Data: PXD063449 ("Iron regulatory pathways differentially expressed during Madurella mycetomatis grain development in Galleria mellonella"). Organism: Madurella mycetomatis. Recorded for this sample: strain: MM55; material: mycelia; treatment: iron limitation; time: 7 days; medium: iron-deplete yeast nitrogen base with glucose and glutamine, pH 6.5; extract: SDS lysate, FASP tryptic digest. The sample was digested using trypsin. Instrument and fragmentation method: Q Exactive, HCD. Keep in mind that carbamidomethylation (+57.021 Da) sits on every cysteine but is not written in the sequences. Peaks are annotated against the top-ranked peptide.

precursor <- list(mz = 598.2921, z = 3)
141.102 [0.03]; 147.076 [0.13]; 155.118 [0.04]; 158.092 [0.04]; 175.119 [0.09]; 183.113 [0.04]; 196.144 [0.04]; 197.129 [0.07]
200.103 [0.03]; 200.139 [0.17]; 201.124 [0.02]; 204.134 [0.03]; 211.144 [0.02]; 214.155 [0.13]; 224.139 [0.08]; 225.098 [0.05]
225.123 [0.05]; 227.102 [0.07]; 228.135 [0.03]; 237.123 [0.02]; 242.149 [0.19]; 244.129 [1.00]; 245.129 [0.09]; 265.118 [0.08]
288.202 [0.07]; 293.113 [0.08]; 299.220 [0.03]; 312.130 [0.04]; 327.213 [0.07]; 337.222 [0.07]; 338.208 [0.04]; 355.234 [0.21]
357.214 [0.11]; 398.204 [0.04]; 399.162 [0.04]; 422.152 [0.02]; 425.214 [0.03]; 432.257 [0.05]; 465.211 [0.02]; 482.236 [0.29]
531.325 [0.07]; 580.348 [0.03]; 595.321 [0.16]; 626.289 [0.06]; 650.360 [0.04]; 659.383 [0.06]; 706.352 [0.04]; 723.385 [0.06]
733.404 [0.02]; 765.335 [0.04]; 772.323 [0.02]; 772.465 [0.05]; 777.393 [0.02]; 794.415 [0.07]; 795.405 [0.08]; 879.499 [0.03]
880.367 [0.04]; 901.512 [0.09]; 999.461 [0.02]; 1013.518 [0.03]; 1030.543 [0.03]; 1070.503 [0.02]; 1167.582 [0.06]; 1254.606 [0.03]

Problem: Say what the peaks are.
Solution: y1 +R = 175.119, y3 +YS = 425.214, y4 +G = 482.236, y5 +I = 595.321, y6 +Q = 723.385, y7 +A = 794.415, y10 +PFE = 1167.582, y11 +S = 1254.606, b2 +NI = 228.135, b6 = 626.289, b9 +PFE = 999.461, y1-NH3 = 158.092, y4-NH3 = 465.211, y6-NH3 = 706.352, y7-NH3 = 777.393, a2 = 200.139, internal SSH = 312.130, internal SSHS = 399.162

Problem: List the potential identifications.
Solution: NISSHSPFEAQIGYSR
ID confidence: 99%

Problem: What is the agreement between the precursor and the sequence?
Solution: The mass error is +0.3 ppm, as the calculated m/z is 598.2919.

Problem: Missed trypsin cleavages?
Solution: None present.

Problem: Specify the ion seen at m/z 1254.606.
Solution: The peak at m/z 1254.606 comes from y11, that is, the last 11 residues (SPFEAQIGYSR), charge 1+.

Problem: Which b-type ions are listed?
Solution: b2, b6 and b9.